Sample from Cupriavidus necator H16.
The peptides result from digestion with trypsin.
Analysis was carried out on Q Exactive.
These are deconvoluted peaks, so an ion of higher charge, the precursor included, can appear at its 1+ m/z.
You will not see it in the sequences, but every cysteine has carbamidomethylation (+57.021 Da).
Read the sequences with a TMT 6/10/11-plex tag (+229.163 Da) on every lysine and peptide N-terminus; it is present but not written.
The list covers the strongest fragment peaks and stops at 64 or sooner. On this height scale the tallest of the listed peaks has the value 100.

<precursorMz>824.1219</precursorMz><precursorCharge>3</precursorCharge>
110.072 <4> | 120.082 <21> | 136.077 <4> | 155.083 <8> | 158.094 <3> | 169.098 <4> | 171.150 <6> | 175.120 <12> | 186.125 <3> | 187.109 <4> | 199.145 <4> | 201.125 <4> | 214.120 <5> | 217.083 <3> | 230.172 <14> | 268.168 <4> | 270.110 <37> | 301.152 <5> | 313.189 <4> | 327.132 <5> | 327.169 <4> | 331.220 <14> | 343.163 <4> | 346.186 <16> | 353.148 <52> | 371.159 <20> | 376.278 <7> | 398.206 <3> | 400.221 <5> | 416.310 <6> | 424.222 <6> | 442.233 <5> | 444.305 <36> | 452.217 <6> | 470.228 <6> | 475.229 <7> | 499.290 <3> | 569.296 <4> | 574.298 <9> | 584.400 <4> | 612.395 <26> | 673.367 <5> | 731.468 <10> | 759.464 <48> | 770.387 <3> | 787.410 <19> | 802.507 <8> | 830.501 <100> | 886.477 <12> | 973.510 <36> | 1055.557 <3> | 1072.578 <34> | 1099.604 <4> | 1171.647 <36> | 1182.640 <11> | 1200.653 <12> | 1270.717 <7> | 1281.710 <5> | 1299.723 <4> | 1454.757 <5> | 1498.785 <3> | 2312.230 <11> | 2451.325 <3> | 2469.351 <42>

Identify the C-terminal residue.
That is arginine (R).

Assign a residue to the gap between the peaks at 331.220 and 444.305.
A gap of 113.085 fits leucine or isoleucine (L/I), residue mass 113.084.

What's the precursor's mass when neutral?
The calculation (m/z − 1.00728) × 3 returns 2469.344 Da.

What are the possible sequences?
* TIPAFAPGDTVVVSVNVVEGNR, 99%

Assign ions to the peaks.
imm(F) = 120.082, int. PG = 155.083, y1-NH3 = 158.094, int. PA = 169.098, int. VV-CO = 171.150, y1 = 175.120, int. VN-CO = 186.125, int. VS = 187.109, int. VV = 199.145, int. TV = 201.125, int. VN = 214.120, int. DT = 217.083, tag ion = 230.172, int. PGD = 270.110, int. SVN = 301.152, int. VNV = 313.189, b1 = 331.220, y3 = 346.186, int. PGDT = 371.159, int. VSVN = 400.221, a2 = 416.310, int. NVVE = 442.233, b2 = 444.305, int. PGDTV = 470.228, y4 = 475.229, int. PGDTVV = 569.296, y5 = 574.298, a4 = 584.400, b4 = 612.395, y6 = 673.367, a5 = 731.468, b5 = 759.464, y7-NH3 = 770.387, y7 = 787.410, a6 = 802.507, b6 = 830.501, y8 = 886.477, y9 = 973.510, y10-NH3 = 1055.557, y10 = 1072.578, b9 = 1099.604, y11 = 1171.647, b10-H2O = 1182.640, b10 = 1200.653, y12 = 1270.717, b11-H2O = 1281.710, b11 = 1299.723

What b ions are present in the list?
b1, b2, b4, b5, b6, b9, b10 and b11.

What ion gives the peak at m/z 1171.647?
What appears at m/z 1171.647 is y11, namely the last 11 residues (VVSVNVVEGNR), charge 1+.